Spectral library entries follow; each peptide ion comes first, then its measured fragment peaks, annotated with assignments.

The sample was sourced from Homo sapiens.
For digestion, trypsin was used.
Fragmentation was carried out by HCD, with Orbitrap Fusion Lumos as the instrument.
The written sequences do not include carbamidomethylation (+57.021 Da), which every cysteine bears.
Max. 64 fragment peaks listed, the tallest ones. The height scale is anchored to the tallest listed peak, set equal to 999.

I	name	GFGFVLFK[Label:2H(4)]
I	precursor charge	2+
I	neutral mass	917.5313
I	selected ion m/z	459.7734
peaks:
1) 110.0712=18
2) 120.0812=661 immonium F
3) 129.1027=36
4) 133.1278=49 y1-H2O+
5) 134.1118=37 y1-NH3+
6) 136.0761=81
7) 147.1131=28
8) 151.1384=92 y1+
9) 158.0929=31
10) 159.0917=22
11) 171.0764=20
12) 175.1195=92
13) 177.1027=999 a2+
14) 178.2282=42
15) 178.2381=73
16) 183.1494=46
17) 185.1651=25 int(VL-CO)
18) 197.1287=22
19) 201.1242=35
20) 205.0977=253 b2+
21) 207.0882=33
22) 212.1396=39
23) 213.0871=24
24) 213.1602=29 int(VL)
25) 225.0435=32
26) 229.1185=27
27) 233.1656=34 int(LF-CO)
28) 239.0949=40
29) 245.1285=23
30) 247.1443=24 int(FV)
31) 248.1610=63
32) 255.1462=47
33) 259.1448=54
34) 261.1599=21 int(LF)
35) 262.1192=52 b3+
36) 265.1191=42
37) 280.1962=27 y2-H2O+
38) 288.2029=27
39) 297.2008=28
40) 298.2068=206 y2+
41) 299.0622=27
42) 303.1704=22
43) 304.1661=385 int(GFV)
44) 312.1671=25
45) 313.1152=22
46) 314.1350=20
47) 331.2099=52
48) 363.1840=18
49) 365.1940=19
50) 389.2561=22
51) 406.2132=33
52) 411.2914=120 y3+
53) 417.2503=111 int(GFVL)
54) 431.2052=100
55) 442.2399=48
56) 443.2039=58
57) 451.2332=19 int(FGFV)
58) 510.3593=80 y4+
59) 519.2972=21
60) 536.3239=23
61) 593.3050=18
62) 657.4292=43 y5+
63) 713.4435=52
64) 714.4507=301 y6+
END
Est. probability: 99%

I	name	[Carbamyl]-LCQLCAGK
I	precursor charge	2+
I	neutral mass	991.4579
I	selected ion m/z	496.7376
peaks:
1) 129.1028=939 a1+
2) 130.0868=91 y1-NH3+
3) 131.1184=260
4) 133.0436=493 immonium C(cam)
5) 136.0763=104
6) 143.0821=120
7) 147.1134=152 y1+
8) 155.0821=135
9) 156.0774=298
10) 157.0978=326 b1+
11) 169.1342=113
12) 171.0771=402
13) 175.1196=203
14) 177.1030=289
15) 178.0652=130
16) 178.2362=107
17) 183.1499=188
18) 186.1243=99 y2-H2O+
19) 188.1036=91
20) 204.1350=480 y2+
21) 226.0832=115
22) 226.1194=151
23) 229.1555=322
24) 242.1509=92 int(QL)
25) 246.1280=123 int(LC-CO)
26) 254.1145=106
27) 254.1504=95
28) 257.0964=122
29) 268.1300=102
30) 272.1069=86
31) 272.1247=99
32) 274.1228=261 int(LC)
33) 275.1723=465 y3+
34) 285.1563=95
35) 289.0975=521 int(CQ)
36) 312.1665=131
37) 317.1288=217 b2+
38) 353.2197=101
39) 355.6694=96
40) 369.2002=104
41) 385.1546=171
42) 402.1821=389 int(CQL)
43) 409.6873=102
44) 410.1799=88 y7-NH3++
45) 411.7290=86
46) 418.6928=178 y7++
47) 424.1852=118
48) 435.2036=999 y4+
49) 479.2724=106
50) 480.2587=239
51) 516.3156=88
52) 548.2888=859 y5+
53) 555.2923=193
54) 612.3127=607
55) 644.3763=104
56) 658.3369=210
57) 659.3215=707 y6-NH3+
58) 661.3018=102
59) 676.3474=607 y6+
60) 725.3983=128
61) 819.3538=106 y7-NH3+
62) 822.4519=87
63) 836.3788=949 y7+
64) 879.4726=94
END
Est. probability: 85%